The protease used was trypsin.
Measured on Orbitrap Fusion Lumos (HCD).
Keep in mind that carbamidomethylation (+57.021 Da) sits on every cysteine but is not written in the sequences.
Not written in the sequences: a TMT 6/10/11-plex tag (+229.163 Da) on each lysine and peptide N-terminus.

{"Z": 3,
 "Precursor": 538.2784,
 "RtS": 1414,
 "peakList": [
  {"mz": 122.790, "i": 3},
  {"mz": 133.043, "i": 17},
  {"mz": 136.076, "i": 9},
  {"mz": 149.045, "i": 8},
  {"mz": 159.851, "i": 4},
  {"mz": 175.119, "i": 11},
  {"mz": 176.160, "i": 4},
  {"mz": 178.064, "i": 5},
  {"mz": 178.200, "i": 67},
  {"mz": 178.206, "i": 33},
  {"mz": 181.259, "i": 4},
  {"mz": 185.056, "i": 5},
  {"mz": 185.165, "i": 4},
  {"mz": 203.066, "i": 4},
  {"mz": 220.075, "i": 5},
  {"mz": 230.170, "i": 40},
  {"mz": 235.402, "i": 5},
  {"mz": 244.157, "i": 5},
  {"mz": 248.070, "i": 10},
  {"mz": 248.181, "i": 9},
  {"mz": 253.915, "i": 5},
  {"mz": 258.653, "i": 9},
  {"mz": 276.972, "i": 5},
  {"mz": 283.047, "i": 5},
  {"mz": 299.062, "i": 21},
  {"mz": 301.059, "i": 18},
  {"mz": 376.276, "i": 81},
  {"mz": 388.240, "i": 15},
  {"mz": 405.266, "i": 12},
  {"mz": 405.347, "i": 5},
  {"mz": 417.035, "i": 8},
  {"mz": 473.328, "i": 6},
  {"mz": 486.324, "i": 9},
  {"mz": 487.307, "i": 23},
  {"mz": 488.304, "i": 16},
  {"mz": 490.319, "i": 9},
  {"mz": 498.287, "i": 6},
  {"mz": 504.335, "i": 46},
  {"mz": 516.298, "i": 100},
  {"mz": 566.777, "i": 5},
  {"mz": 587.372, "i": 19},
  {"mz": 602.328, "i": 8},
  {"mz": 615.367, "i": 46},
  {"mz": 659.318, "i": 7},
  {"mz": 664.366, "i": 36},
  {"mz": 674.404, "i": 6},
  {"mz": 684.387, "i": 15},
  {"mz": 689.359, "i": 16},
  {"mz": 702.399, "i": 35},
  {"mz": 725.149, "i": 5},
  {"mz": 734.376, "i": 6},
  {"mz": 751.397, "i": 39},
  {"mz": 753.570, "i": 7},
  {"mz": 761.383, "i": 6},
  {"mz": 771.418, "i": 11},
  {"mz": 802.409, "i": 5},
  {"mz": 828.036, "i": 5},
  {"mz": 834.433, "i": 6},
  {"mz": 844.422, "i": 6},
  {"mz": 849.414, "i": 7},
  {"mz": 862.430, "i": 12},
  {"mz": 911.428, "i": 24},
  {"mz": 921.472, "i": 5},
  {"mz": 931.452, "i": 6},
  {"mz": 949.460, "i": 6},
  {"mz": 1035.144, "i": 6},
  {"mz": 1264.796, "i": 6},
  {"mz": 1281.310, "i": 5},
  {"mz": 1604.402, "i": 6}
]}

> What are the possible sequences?
1. GTQVSCSCQK: 99%

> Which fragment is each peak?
[(376.276, "y1"), (504.335, "y2"), (664.366, "y3"), (751.397, "y4"), (911.428, "y5"), (388.240, "b2"), (516.298, "b3"), (615.367, "b4"), (702.399, "b5"), (862.430, "b6"), (949.460, "b7"), (486.324, "y2-H2O"), (487.307, "y2-NH3"), (244.157, "y2-NH3^2"), (734.376, "y4-NH3"), (498.287, "b3-H2O"), (684.387, "b5-H2O"), (844.422, "b6-H2O"), (931.452, "b7-H2O"), (488.304, "a3"), (587.372, "a4"), (674.404, "a5"), (834.433, "a6"), (921.472, "a7"), (220.075, "int SC-CO"), (248.070, "int SC"), (133.043, "immonium C(cam)"), (230.170, "tag ion")]

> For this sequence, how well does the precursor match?
Theoretical m/z = 538.2778, thus error = +1.2 ppm.

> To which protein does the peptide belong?
Stabilin-2 (Stab2, Q8R4U0), residues 2111 to 2120.

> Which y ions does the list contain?
y1, y2, y3, y4 and y5.

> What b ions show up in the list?
b2, b3, b4, b5, b6 and b7.